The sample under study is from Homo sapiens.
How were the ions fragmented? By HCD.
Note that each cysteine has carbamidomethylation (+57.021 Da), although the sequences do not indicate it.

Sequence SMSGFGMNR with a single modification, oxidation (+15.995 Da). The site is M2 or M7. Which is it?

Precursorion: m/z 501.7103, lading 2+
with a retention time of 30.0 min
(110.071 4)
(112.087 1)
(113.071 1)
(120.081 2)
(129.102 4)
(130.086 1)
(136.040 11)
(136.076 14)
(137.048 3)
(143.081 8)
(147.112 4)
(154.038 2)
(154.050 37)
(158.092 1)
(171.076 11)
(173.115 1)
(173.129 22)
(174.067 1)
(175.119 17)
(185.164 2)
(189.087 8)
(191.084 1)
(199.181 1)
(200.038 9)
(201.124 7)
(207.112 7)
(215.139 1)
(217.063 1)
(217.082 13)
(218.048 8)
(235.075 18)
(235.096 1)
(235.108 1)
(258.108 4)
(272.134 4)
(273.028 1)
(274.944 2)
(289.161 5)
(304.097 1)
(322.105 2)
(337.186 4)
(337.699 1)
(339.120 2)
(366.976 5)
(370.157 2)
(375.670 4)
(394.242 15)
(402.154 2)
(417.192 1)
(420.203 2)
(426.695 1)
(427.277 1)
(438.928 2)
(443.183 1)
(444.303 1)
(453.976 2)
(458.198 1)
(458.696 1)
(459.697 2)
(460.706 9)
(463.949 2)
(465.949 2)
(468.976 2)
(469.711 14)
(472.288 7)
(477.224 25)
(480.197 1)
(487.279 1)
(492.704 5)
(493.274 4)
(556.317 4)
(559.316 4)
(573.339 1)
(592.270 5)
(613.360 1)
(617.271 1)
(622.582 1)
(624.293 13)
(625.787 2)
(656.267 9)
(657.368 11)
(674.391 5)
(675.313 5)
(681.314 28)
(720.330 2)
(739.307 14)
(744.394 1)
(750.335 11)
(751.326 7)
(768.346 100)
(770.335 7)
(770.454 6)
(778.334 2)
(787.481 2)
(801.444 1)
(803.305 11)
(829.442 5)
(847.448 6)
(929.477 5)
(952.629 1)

For y4+ at 477.224, y6+ at 681.314 and y7+ at 768.346, M2 gives a match and placement on M7 gives none. Answer: M2 (SM[Oxidation]SGFGMNR).

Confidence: almost certain
Peak labels: 175.119 -> y1+, 289.161 -> y2+, 420.203 -> y3+, 477.224 -> y4+, 624.293 -> y5+, 681.314 -> y6+, 768.346 -> y7+, 458.198 -> y8++, 235.075 -> b2+, 322.105 -> b3+, 158.092 -> y1-NH3+, 272.134 -> y2-NH3+, 750.335 -> y7-H2O+, 751.326 -> y7-NH3+, 375.670 -> y7-H2O++, 171.076 -> b2-CH4SO+, 217.063 -> b2-H2O+, 258.108 -> b3-CH4SO+, 304.097 -> b3-H2O+, 469.711 -> p-CH4SO++, 492.704 -> p-H2O++, 112.087 -> immonium R-NH3, 120.081 -> immonium F, 458.696 -> y8++ isotope